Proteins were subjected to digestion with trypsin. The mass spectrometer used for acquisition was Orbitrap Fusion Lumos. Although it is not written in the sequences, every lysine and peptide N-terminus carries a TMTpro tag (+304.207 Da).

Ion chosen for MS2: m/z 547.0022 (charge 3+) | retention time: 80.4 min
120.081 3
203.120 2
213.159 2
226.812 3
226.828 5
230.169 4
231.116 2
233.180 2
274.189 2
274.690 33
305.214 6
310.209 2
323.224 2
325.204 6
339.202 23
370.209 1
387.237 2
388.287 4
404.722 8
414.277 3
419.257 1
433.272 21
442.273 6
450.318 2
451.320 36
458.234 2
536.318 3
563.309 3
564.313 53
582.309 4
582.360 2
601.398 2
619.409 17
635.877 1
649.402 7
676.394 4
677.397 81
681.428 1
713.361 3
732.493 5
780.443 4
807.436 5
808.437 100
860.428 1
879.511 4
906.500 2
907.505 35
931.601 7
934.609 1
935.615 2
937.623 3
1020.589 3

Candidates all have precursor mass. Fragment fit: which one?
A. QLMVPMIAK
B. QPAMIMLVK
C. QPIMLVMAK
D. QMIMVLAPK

Choice D (QMIMVLAPK).

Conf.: very high, 99%
Fragment ions: 203.120: internal MV-CO | 213.159: internal VL | 231.116: internal MV | 274.690: y2^2 | 305.214: intact tag | 310.209: y3^2 | 433.272: b1 | 451.320: y1 | 536.318: a2 | 564.313: b2 | 601.398: y3-H2O | 619.409: y3 | 649.402: a3 | 677.397: b3 | 732.493: y4 | 780.443: a4 | 808.437: b4 | 879.511: a5 | 907.505: b5 | 1020.589: b6